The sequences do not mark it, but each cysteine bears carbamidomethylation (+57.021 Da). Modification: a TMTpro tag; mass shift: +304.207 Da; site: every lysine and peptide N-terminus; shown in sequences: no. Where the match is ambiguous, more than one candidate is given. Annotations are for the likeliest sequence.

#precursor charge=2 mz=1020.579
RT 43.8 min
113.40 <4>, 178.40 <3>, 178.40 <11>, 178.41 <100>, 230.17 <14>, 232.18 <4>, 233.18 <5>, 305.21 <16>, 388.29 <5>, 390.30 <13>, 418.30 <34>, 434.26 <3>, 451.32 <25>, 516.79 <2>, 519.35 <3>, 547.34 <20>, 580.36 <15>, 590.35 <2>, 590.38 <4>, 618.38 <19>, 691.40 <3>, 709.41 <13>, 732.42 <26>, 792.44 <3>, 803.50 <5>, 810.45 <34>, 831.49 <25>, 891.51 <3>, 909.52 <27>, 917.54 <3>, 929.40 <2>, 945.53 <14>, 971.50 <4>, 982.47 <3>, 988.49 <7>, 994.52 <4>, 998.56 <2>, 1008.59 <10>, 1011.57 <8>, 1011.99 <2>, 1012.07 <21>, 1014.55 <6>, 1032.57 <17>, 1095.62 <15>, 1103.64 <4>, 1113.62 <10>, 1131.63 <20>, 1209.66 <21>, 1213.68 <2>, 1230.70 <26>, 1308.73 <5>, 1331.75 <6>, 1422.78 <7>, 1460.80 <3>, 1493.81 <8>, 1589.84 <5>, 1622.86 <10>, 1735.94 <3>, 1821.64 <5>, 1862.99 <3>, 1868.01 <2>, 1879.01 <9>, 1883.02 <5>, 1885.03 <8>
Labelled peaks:
| m/z | ion |
|---|---|
| 451.32 | y1 |
| 580.36 | y2 |
| 709.41 | y3 |
| 810.45 | y4 |
| 909.52 | y5 |
| 1008.59 | y6 |
| 1095.62 | y7 |
| 1209.66 | y8 |
| 1308.73 | y9 |
| 1422.78 | y10 |
| 1493.81 | y11 |
| 1622.86 | y12 |
| 418.30 | b1 |
| 547.34 | b2 |
| 618.38 | b3 |
| 732.42 | b4 |
| 831.49 | b5 |
| 945.53 | b6 |
| 1032.57 | b7 |
| 1131.63 | b8 |
| 1230.70 | b9 |
| 1331.75 | b10 |
| 1460.80 | b11 |
| 1589.84 | b12 |
| 691.40 | y3-18 |
| 792.44 | y4-18 |
| 891.51 | y5-18 |
| 1014.55 | b7-18 |
| 1113.62 | b8-18 |
| 1213.68 | b9-17 |
| 390.30 | a1 |
| 519.35 | a2 |
| 590.38 | a3 |
| 803.50 | a5 |
| 917.54 | a6 |
| 1103.64 | a8 |
| 1011.57 | p-18(2+) |
| 1012.07 | p-17(2+) |
| 305.21 | whole tag |
Proposed sequence: IEANVNSVVTEEK
Confidence: secure
PTMs: only the fixed ones
Chemical formula: C76[13C]14H152N18[15N]4O30
Theoretical neutral mass: 2039.1396 Da
Cleavages seen: 12 of 12
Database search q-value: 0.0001
Protein: Biorientation of chromosomes in cell division protein 1-like 1 (BOD1L1, Q8NFC6)
Position in protein: 1638-1650

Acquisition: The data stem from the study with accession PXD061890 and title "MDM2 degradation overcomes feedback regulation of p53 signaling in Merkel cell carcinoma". Sample species: Homo sapiens. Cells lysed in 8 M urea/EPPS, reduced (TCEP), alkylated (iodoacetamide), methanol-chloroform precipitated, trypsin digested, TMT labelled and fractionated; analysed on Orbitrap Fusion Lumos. The digestion used trypsin. Setup: Orbitrap Fusion Lumos, HCD.